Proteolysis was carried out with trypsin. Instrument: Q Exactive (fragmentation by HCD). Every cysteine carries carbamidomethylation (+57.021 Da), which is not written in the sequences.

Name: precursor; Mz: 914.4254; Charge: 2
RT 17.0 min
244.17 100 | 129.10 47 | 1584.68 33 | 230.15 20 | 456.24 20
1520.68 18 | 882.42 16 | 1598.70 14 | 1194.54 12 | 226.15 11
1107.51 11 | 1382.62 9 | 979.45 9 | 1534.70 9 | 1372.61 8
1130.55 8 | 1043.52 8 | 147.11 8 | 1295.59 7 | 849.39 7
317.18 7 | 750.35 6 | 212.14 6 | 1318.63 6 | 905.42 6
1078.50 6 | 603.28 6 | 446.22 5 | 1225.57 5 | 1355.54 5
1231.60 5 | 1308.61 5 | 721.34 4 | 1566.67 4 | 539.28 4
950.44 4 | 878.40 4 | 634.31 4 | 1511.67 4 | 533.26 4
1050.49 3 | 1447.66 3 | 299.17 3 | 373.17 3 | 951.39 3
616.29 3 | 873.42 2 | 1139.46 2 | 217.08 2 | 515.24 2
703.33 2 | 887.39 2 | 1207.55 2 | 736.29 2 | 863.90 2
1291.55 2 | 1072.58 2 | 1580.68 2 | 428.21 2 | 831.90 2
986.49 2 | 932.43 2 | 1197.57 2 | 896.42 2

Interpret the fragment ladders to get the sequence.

A precursor at m/z 914.4254 with charge 2+ means a neutral mass of 1826.836 Da.

y ladder (C-terminus first), start = water + proton (19.018):
y1 147.11: +128.09 = K
y2 244.17: +97.06 = P
y4 456.24: +212.07 = a gap that may be D + P (this step gives no order)
y5 603.28: +147.04 = M(+15.99)
y6 750.35: +147.07 = F
y7 878.40: +128.05 = Q
y8 979.45: +101.05 = T
y9 1050.49: +71.04 = A
y10 1107.51: +57.02 = G
y11 1194.54: +87.03 = S
y12 1295.59: +101.05 = T
y13 1382.62: +87.03 = S
y14 1511.67: +129.05 = E
y15 1598.70: +87.03 = S
Gap between the last y ion and the whole peptide (MH+): 229.14 = a gap that may be K + T (this step gives no order)

b series, N-terminal end first, starting from the mass of a proton (1.007):
b2 230.15: +229.14 = a gap that may be K + T (this step gives no order)
b3 317.18: +87.03 = S
b4 446.22: +129.04 = E
b5 533.26: +87.04 = S
b6 634.31: +101.05 = T
b7 721.34: +87.03 = S
b? 849.39: +128.05 = a gap that may be Q, or A + G (this step gives no order)
b? 950.44: +101.05 = T
b? 1078.50: +128.06 = Q
b? 1225.57: +147.07 = F
b? 1372.61: +147.04 = M(+15.99)
b? 1584.68: +212.07 = a gap that may be D + P (this step gives no order)
Interval from the last b ion to the full peptide (MH+ less H2O): 225.15 = a gap that may be K + P (this step gives no order)

From these steps alone: (229.14 Da)SESTSGATQFM[+15.9949](212.07 Da)PK.

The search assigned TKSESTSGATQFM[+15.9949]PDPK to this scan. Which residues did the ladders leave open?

TK weighs 229.143, for the gap of 229.14.
PD weighs 212.080, for the gap of 212.07.
The whole peptide comes to 1826.836 Da, against 1826.836 measured.

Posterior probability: 0.99
Identified fragments: 129.10 = y1-H2O | 147.11 = y1 | 212.14 = b2-H2O | 217.08 = internal-SE | 226.15 = y2-H2O | 230.15 = b2 | 244.17 = y2 | 299.17 = b3-H2O | 317.18 = b3 | 428.21 = b4-H2O | 446.22 = b4 | 456.24 = y4 | 515.24 = b5-H2O | 533.26 = b5 | 539.28 = y5-CH4SO | 603.28 = y5 | 616.29 = b6-H2O | 634.31 = b6 | 703.33 = b7-H2O | 721.34 = b7 | 750.35 = y6 | 831.90 = y16-CH4SO++ | 849.39 = b9 | 863.90 = y16++ | 878.40 = y7 | 882.42 = precursor-CH4SO++ | 905.42 = precursor-H2O++ | 932.43 = b10-H2O | 950.44 = b10 | 979.45 = y8 | 986.49 = y9-CH4SO | 1043.52 = y10-CH4SO | 1050.49 = y9 | 1078.50 = b11 | 1107.51 = y10 | 1130.55 = y11-CH4SO | 1194.54 = y11 | 1197.57 = a12 | 1207.55 = b12-H2O | 1225.57 = b12 | 1231.60 = y12-CH4SO | 1295.59 = y12 | 1308.61 = b13-CH4SO | 1318.63 = y13-CH4SO | 1372.61 = b13 | 1382.62 = y13 | 1447.66 = y14-CH4SO | 1511.67 = y14 | 1520.68 = b15-CH4SO | 1534.70 = y15-CH4SO | 1566.67 = b15-H2O | 1580.68 = y15-H2O | 1584.68 = b15 | 1598.70 = y15